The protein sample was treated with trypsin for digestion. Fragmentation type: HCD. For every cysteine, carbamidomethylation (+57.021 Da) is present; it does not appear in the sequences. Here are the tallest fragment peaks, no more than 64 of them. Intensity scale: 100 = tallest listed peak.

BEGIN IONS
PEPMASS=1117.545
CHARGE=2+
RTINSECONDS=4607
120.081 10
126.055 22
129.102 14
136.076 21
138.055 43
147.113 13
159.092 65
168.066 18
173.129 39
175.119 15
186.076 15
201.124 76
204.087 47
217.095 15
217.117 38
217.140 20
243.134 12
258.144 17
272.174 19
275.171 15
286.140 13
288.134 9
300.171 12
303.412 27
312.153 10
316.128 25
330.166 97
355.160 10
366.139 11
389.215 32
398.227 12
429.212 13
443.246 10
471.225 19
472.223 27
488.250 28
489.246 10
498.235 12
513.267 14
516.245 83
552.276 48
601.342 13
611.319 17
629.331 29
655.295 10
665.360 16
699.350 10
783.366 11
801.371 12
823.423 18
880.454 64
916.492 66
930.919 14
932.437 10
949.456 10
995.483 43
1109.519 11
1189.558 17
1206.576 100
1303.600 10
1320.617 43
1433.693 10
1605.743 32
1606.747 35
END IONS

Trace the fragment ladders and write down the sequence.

The uncharged mass of the precursor at m/z 1117.545 (2+) is 2233.075 Da.

The y ladder begins at 19.018 (water plus a proton) and is read from the C-terminus:
y1 147.113: +128.095 = K
y2 275.171: +128.058 = Q
y3 389.215: +114.044 = N
y4 552.276: +163.061 = Y
y5 665.360: +113.084 = L/I
y7 823.423: +158.063 = a gap (could be A + S, or G + T, in either order)
y8 880.454: +57.031 = G
y9 995.483: +115.029 = a mass that would fit D
y10 1109.519: +114.036 = N
y11 1206.576: +97.057 = P
y12 1320.617: +114.041 = N
y13 1433.693: +113.076 = L/I
y15 1605.743: +172.050 = a gap (could be D + G, in either order)
Taking the last y ion from MH+ leaves 628.34 = a gap, left open

From the N-terminus, the b series, with one proton (1.007) as its origin:
b2 201.124: +200.117 = a gap (could be L/I + S, or T + V, in either order)
b3 330.166: +129.042 = E
b4 516.245: +186.079 = W
b5 629.331: +113.086 = L/I
b7 801.371: +172.040 = a gap (could be D + G, in either order)

That gives [gap 200.117]EWL[gap 172.040]LNPN[gap 115.029]G[gap 158.063]LYNQK; these steps do not settle the rest. Each L may be isoleucine.

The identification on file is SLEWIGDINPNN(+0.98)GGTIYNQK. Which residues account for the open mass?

- SL: calculated 200.116, observed 200.117
- GD: calculated 172.048, observed 172.040
- N(+0.98): calculated 115.027, observed 115.029
- GT: calculated 158.069, observed 158.063
Whole peptide: calculated 2233.065 Da, measured 2233.075.

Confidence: 0.90
Close rivals: SLEWIGDINPN(+0.98)NGGTIYNQK [0.05]
Annotated peaks (best match): 147.113 (y1) | 275.171 (y2) | 389.215 (y3) | 552.276 (y4) | 665.360 (y5) | 823.423 (y7) | 880.454 (y8) | 995.483 (y9) | 1109.519 (y10) | 1206.576 (y11) | 1320.617 (y12) | 1433.693 (y13) | 1605.743 (y15) | 201.124 (b2) | 330.166 (b3) | 516.245 (b4) | 629.331 (b5) | 801.371 (b7) | 129.102 (y1-H2O) | 258.144 (y2-NH3) | 1189.558 (y11-NH3) | 1303.600 (y12-NH3) | 312.153 (b3-H2O) | 498.235 (b4-H2O) | 611.319 (b5-H2O) | 783.366 (b7-H2O) | 173.129 (a2) | 488.250 (a4) | 243.134 (int LE) | 272.174 (int WI-CO) | 286.140 (int IGD) | 288.134 (int EW-CO) | 300.171 (int WI) | 316.128 (int EW) | 429.212 (int LEW) | 136.076 (Y immonium) | 159.092 (W immonium) | 1606.747 (y15 isotope)